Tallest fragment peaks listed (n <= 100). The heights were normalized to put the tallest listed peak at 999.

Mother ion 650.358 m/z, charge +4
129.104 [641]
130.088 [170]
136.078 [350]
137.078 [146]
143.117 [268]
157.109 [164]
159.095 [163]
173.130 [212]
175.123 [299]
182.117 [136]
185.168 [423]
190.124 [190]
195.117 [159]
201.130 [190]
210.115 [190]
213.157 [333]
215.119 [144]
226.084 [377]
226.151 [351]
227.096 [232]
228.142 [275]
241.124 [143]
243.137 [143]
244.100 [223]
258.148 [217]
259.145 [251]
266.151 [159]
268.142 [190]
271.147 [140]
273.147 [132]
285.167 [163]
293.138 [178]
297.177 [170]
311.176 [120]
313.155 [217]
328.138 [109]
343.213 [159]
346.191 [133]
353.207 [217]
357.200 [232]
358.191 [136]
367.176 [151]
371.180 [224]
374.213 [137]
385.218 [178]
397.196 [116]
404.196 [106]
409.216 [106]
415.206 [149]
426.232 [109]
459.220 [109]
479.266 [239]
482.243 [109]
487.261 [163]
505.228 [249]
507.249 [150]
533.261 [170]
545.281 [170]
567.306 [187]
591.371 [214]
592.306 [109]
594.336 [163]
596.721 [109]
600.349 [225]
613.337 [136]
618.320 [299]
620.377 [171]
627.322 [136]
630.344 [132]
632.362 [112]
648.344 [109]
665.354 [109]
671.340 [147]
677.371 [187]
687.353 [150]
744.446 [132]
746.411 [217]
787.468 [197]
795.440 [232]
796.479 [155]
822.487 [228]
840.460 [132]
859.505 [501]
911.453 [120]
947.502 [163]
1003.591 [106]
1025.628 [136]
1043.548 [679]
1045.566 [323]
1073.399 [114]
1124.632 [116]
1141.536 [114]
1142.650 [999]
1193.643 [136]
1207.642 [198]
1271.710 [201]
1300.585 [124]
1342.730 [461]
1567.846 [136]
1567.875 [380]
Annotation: Imm-Y (136.08), y1-H2O (157.11), a2 (185.17), b2 (213.16), int(EPKA) (426.23), y4 (505.23), y5 (618.32), y18^3+ (677.37), y6 (746.41), y15-NH3^2+ (840.46), y7 (859.51), y10-H2O (1124.63), y10 (1142.65), y21^2+ (1193.64), y11 (1271.71), y12 (1342.73), y14 (1567.88)
What it could be: {"VIENIGIYEPKAEPSVIKINSER": 0.90}
Molecular formula: C116H192N30O37 | Monoisotopic mass: 2597.4065 Da | Intensity explained: 26% | Bond coverage: 10 of 22 | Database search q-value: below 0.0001 | Species: Corynebacterium glutamicum | Precursor neutral mass: 2597.403 Da | Residues the ladder does not order: V1-I2, E3-I5, G6-E9, P10-K11, P14-V16, N20-R23

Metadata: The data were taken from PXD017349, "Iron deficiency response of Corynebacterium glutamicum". The sample was sourced from Corynebacterium glutamicum ATCC 13032. Sample details: strain: ATCC 13032; genotype: wild type; material: cells; medium: glucose minimal medium; time: late exponential phase; treatment: regular iron; dose: 36 µM iron. The digestion used trypsin. The spectra were recorded on TripleTOF 6600.